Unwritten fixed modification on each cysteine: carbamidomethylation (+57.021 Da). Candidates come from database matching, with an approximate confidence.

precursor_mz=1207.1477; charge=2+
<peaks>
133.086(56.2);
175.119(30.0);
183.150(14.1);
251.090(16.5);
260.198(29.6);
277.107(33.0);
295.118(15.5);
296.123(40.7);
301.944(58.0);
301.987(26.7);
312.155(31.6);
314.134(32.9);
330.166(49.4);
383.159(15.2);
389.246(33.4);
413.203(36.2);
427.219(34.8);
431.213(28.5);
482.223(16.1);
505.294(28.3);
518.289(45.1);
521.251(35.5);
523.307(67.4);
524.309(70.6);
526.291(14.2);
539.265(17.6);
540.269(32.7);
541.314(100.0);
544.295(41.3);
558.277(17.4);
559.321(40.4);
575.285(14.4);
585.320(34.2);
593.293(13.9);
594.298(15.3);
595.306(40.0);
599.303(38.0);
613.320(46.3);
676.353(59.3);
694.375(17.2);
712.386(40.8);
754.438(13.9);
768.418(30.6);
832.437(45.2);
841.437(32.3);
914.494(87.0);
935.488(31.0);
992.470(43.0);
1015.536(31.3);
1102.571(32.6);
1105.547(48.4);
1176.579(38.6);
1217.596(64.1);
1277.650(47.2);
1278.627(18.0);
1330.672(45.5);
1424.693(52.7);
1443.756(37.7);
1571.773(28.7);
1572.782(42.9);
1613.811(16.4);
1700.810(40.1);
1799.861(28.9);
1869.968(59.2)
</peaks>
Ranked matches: {"LSEITPLSELLDSTPEAVETLR": 0.85, "something else": 0.15}
Molecular formula: C105H177N25O39 | Backbone bonds with an ion: 13 of 21 | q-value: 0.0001 | From protein: protein SLOW GREEN 1, chloroplastic (SG1, Q9LS48) | Species: Arabidopsis thaliana | Neutral mass: 2412.281 Da | Order not fixed by the main ion series: L1-E3, I4-T5, P6-L7, P15-V18, T20-L21
Peak annotations:
| m/z | ion |
|---|---|
| 175.119 | y1 +R |
| 389.246 | y3 +TL |
| 518.289 | y4 +E |
| 914.494 | y8 |
| 1015.536 | y9 +T |
| 1102.571 | y10 +S |
| 1217.596 | y11 +D |
| 1330.672 | y12 +L |
| 1443.756 | y13 +L |
| 1572.782 | y14 +E |
| 1869.968 | y17 +PLS |
| 935.488 | y17^2+ |
| 330.166 | b3 +LSE |
| 544.295 | b5 +IT |
| 754.438 | b7 +PL |
| 312.155 | b3-H2O |
| 526.291 | b5-H2O |
| 427.219 | internal-PLSE |
| 431.213 | internal-SEIT |

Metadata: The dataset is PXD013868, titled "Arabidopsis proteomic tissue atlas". Organism(s): Arabidopsis thaliana. The sample: strain: Columbia-0; genotype: wild type. The proteins had been digested by trypsin. Data were collected with HCD fragmentation on Q Exactive HF.